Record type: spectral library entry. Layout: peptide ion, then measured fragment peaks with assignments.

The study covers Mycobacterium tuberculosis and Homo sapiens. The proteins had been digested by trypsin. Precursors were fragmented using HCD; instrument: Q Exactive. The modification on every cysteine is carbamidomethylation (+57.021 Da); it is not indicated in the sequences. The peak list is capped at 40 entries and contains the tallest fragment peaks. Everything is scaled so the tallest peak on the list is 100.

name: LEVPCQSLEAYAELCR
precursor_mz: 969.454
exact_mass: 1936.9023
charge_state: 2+
peakList:
  101.071: 8  # immonium Q
  120.081: 25
  125.703: 19
  133.043: 8  # immonium C(cam)
  136.075: 26  # immonium Y
  175.119: 33  # y1+
  185.128: 8
  201.123: 9  # SL internal
  215.139: 28  # a2+
  230.095: 27  # PC-CO internal
  243.133: 100  # b2+
  258.090: 61  # PC internal
  275.116: 8
  288.202: 8
  295.140: 8
  335.146: 10  # y2+
  386.147: 44  # PCQ internal
  448.230: 16  # y3+
  450.242: 21
  473.181: 18  # PCQS internal
  577.274: 9  # y4+
  606.334: 8
  648.309: 31  # y5+
  669.325: 8
  790.352: 9  # y13-NH3++
  790.843: 17
  798.856: 44  # y13++
  799.361: 84  # y13++ isotope
  811.370: 35  # y6+
  848.894: 10
  882.415: 54  # y7+
  1011.453: 60  # y8+
  1124.539: 32  # y9+
  1211.569: 55  # y10+
  1339.626: 36  # y11+
  1341.596: 9
  1499.628: 9
  1500.651: 8
  1596.703: 37  # y13+
  1597.677: 27
Assignment confidence: almost certain, 99%

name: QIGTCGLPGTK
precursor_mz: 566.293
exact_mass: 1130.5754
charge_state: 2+
peakList:
  101.071: 6  # a1+
  120.081: 8
  129.066: 19
  129.102: 34  # y1-H2O+
  130.086: 14  # y1-NH3+
  131.081: 12  # GT-CO internal
  133.043: 10  # immonium C(cam)
  136.075: 19
  141.065: 6  # GT-H2O internal
  147.112: 19  # y1+
  155.081: 9  # PG internal
  159.076: 8  # GT internal
  169.133: 8
  175.118: 7
  187.144: 4
  196.144: 28
  197.128: 33
  199.180: 5
  214.154: 36  # a2+
  218.058: 4  # CG internal
  224.139: 7  # b2-H2O+
  225.122: 8  # b2-NH3+
  230.149: 7  # y2-H2O+
  242.149: 4  # b2+
  246.126: 4
  248.160: 10  # y2+
  256.128: 11  # PGT internal
  305.181: 11  # y3+
  365.181: 8
  383.191: 8  # b4-NH3+
  384.225: 12  # y4-H2O+
  402.233: 100  # y4+
  557.289: 10  # prec-H2O++
  572.339: 14  # y6+
  599.255: 8  # b6-H2O+
  684.347: 9
  712.339: 9  # b7-H2O+
  732.368: 12  # y7+
  757.421: 5
  890.431: 17  # y9+
Assignment confidence: almost certain, 99%